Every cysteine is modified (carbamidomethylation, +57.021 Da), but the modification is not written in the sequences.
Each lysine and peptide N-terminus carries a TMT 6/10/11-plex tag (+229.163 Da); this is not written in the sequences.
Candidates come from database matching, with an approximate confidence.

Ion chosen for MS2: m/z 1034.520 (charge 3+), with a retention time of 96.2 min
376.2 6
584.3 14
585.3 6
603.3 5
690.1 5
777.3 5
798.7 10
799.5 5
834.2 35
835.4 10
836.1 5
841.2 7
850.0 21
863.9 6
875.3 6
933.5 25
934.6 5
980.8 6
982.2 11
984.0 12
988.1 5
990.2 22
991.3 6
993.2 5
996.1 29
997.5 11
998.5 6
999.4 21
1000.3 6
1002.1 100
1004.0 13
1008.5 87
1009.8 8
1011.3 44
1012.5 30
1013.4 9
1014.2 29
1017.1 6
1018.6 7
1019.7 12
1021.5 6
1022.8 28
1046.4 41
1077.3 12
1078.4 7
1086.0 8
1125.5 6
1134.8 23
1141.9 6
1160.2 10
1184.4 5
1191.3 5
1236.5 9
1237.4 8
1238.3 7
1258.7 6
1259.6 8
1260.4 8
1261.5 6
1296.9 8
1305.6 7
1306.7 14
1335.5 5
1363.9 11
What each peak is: y6 (603.3), y7 (690.1), y8 (777.3), y9 (834.2), y11 (990.2), y12 (1077.3), y19++ (850.0), y21++ (997.5), y22++ (1046.4), b3 (584.3), b7 (1011.3), b9 (1236.5), b20++ (1134.8), b26++ (1363.9), b10-H3PO4 (1305.6), b14-H2O++ (875.3), b15-H3PO4++ (863.9), b17-H2O++ (1004.0), b20-H2O++ (1125.5), y20++ or y10 (933.5), precursor-H3PO4+++ (1002.1), b3 13C (585.3), y11 13C (991.3), b7 13C (1012.5), y12 13C (1078.4), b9 13C (1237.4)
Best candidate: IQIPDSQPQS(+79.97)PGPLGSLSGVGSSGGLSNR
Estimated confidence: very likely, 85%
Other possibilities: another sequence or form (long shot, 15%)
Chemical formula: C125[13C]4H215N37[15N]O48P; Calculated mass: 3100.5393 Da; Matched intensity: 52%; Cleavages seen: 12 of 28; From protein: WD repeat-containing protein 81 (Wdr81, Q5ND34); Neutral mass: 3100.538 Da; Order not fixed by the main ion series: I1-I3, P4-Q7, P11-L17, G19-V20, G24-L26, S27-R29

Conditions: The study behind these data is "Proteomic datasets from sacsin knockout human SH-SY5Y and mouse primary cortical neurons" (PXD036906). The sample was prepared from Mus musculus. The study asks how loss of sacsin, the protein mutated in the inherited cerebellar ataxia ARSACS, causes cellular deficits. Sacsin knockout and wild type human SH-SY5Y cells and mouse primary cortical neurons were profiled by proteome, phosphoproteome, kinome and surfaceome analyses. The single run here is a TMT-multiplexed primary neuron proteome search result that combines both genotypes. The digest was prepared with trypsin. Fragmentation | CID. MS2 resolution: low (0.5 m/z tolerance).